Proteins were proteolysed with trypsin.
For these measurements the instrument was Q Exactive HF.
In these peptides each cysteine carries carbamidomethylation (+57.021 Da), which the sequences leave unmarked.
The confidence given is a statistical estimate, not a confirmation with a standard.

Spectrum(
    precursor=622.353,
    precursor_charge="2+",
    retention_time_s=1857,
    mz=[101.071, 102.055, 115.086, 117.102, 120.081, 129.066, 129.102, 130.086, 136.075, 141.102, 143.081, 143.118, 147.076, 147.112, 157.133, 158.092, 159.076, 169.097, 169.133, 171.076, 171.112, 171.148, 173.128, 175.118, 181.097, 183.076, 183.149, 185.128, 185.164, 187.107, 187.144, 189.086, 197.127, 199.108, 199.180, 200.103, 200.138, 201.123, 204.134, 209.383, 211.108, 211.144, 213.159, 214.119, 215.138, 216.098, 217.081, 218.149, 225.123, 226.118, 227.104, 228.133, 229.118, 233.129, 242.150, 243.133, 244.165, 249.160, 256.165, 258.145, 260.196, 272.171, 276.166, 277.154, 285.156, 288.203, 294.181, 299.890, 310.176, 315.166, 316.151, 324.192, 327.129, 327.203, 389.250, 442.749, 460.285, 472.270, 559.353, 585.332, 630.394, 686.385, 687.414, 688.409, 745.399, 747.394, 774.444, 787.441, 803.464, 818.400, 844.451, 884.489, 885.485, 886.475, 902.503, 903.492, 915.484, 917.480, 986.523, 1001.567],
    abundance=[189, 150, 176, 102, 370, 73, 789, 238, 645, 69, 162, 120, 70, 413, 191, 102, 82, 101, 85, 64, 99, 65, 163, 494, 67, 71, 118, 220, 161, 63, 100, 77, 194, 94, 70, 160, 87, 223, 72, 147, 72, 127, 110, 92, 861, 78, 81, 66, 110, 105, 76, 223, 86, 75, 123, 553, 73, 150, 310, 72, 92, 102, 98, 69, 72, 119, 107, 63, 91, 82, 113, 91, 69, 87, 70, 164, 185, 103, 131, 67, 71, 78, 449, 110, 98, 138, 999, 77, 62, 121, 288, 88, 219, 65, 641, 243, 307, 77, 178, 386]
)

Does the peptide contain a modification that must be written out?
No reportable modification.

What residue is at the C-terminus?
R, that is, arginine.

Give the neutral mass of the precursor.
Taking the proton mass 1.00728 off the m/z and then multiplying by 2 gives 1242.691 Da.

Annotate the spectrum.
y1 +R at 175.118 | y2 +T at 276.166 | y3 +I at 389.250 | y4 +A at 460.285 | y5 +V at 559.353 | y6 +A at 630.394 | y7 +G at 687.414 | y8 +S at 774.444 | y9 +Q at 902.503 | y10 +V at 1001.567 | b2 +EI at 243.133 | y1-NH3 at 158.092 | y9-H2O at 884.489 | y9-NH3 at 885.485 | y9-H2O²⁺ at 442.749 | b2-H2O at 225.123 | b3-H2O at 324.192 | a1 at 102.055 | a2 at 215.138 | int SGA at 216.098 | int GAV at 228.133 | int AVA at 242.150 | int VQS at 315.166 | immonium Q at 101.071

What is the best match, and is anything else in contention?
EIVQSGAVAITR - 0.99